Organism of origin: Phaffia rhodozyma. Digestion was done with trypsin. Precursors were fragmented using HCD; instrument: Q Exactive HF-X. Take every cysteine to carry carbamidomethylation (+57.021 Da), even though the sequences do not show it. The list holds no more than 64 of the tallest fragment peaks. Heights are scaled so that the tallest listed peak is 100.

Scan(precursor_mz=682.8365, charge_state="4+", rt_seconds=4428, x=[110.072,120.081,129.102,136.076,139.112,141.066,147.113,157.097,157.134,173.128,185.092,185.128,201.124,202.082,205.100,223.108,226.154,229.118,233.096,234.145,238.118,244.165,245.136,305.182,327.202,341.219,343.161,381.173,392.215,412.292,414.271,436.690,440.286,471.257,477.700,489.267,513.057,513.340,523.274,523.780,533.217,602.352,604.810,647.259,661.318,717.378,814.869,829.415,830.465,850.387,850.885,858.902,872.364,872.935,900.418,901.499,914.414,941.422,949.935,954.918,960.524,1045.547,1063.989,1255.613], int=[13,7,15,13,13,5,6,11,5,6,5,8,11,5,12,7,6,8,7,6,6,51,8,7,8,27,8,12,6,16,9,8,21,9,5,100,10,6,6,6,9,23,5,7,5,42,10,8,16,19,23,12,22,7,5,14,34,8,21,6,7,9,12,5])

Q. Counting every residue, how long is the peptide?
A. 26 residues in total.

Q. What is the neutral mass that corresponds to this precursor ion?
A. It is 2727.317 Da, since (m/z − 1.00728) × 4 gives that value.

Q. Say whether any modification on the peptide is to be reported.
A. None.

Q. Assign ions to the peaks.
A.
147.113	y1
234.145	y2
305.182	y3
392.215	y4
489.267	y5
245.136	y5++
602.352	y6
717.378	y7
830.465	y8
901.499	y9
233.096	b2
533.217	b4
647.259	b6
436.690	b8++
814.869	b15++
850.387	b16++
914.414	b17++
949.935	b18++
1063.989	b20++
129.102	y1-H2O
471.257	y5-H2O
941.422	b18-NH3++
205.100	a2
157.097	int. PS-CO
157.134	int. AL-CO
173.128	int. IS-CO
185.092	int. PS
185.128	int. AL
201.124	int. IS
229.118	int. LD
343.161	int. PSAS
110.072	imm H
120.081	imm F
136.076	imm Y
850.885	b16++ iso1

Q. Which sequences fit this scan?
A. TMYHGGPQISFTHGNAQALDIPSASK, confident, 99%